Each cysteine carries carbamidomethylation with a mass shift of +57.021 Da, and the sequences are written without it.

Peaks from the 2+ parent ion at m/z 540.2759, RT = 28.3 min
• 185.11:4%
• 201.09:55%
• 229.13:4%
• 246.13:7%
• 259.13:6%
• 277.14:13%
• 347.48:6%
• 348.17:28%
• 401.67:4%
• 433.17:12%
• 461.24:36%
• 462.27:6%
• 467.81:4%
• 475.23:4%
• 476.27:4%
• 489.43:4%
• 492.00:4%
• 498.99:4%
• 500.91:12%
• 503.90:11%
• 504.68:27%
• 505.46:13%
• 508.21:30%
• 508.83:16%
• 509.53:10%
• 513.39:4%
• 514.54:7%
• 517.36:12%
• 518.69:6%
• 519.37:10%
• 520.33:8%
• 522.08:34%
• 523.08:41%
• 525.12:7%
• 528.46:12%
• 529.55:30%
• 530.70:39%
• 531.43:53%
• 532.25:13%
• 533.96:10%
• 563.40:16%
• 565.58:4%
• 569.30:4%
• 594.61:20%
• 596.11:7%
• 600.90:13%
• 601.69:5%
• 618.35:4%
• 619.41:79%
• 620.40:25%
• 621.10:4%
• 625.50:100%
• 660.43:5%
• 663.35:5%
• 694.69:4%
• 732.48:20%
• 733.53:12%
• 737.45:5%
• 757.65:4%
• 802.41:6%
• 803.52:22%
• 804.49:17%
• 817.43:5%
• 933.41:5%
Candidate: M[Oxidation]EAIPFEVK
ID confidence: confident
Mods: oxidation on M1; Theoretical neutral mass: 1078.5369 Da; Error: +0.3 ppm; Intensity explained: 32%; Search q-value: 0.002; Precursor neutral mass: 1078.537 Da; Order taken from the database: M1-E2, P5-E7
Fragment ions:
229.13	y2-NH3
246.13	y2
259.13	b2-H2O
277.14	b2
348.17	b3
461.24	b4
462.27	b4 isotope
531.43	prec-H2O++
619.41	y5
620.40	y5 isotope
732.48	y6
733.53	y6 isotope
803.52	y7
933.41	b8

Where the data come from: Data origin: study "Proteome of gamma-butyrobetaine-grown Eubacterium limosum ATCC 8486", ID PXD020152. Organism: Eubacterium limosum. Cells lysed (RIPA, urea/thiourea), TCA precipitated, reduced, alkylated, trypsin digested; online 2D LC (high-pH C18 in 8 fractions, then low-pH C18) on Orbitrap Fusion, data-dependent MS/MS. Experimental condition: strain: ATCC 8486; genome: CP019962.1; material: cells; treatment: gamma-butyrobetaine as growth substrate; dose: 50 mM; medium: defined anaerobic low salt medium. Digestion protease: trypsin. MS/MS acquired on Orbitrap Fusion. MS2 resolution: low (0.5 m/z tolerance).